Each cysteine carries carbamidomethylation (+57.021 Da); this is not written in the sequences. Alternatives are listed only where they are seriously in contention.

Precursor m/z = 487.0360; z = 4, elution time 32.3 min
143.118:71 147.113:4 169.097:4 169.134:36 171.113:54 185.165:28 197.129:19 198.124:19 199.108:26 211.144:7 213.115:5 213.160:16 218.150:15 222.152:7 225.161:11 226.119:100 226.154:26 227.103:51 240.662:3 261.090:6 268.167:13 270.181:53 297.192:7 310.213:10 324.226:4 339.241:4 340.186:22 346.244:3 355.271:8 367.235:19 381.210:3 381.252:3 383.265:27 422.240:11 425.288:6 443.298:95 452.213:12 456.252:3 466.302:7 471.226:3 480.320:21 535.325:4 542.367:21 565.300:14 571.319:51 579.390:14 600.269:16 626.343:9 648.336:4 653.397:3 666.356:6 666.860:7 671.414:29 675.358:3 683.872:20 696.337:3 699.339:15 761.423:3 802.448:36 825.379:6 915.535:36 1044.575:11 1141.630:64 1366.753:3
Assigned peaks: {"147.113": "y1+", "218.150": "y2+", "346.244": "y3+", "443.298": "y4+", "222.152": "y4++", "542.367": "y5+", "671.414": "y6+", "802.448": "y7+", "915.535": "y8+", "1044.575": "y9+", "1141.630": "y10+", "571.319": "y10++", "381.210": "y10+++", "1366.753": "y12+", "683.872": "y12++", "456.252": "y12+++", "171.113": "b2+", "270.181": "b3+", "383.265": "b4+", "480.320": "b5+", "579.390": "b6+", "425.288": "y4-H2O+", "653.397": "y6-H2O+", "626.343": "y11-H2O++", "675.358": "y12-NH3++", "143.118": "a2+", "355.271": "a4+", "169.134": "int PV-CO", "185.165": "int VL-CO", "197.129": "int PV", "198.124": "int PQ-CO", "199.108": "int PE-CO", "211.144": "int LP", "213.160": "int VL", "226.119": "int PQ", "226.154": "int PK", "227.103": "int PE", "261.090": "int ME", "297.192": "int PKA", "310.213": "int VLP", "340.186": "int PEI", "422.240": "int PVPQ", "452.213": "int PQPE", "471.226": "int PEIM", "565.300": "int PQPEI", "600.269": "int PEIME", "648.336": "int PVPQPE", "696.337": "int PQPEIM", "699.339": "int PEIMEV"}
First choice: AVVLPVPQPEIMEVPKAK, 99%
Formula: C90H153N21O24S
Theoretical neutral mass: 1944.1118 Da
Protein match: Beta-casein (CSN2, P05814)
Measured neutral mass: 1944.115 Da
Stretches of unproven order: A1-V2, P7-Q8

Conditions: The material is from Homo sapiens. Fragmented by HCD.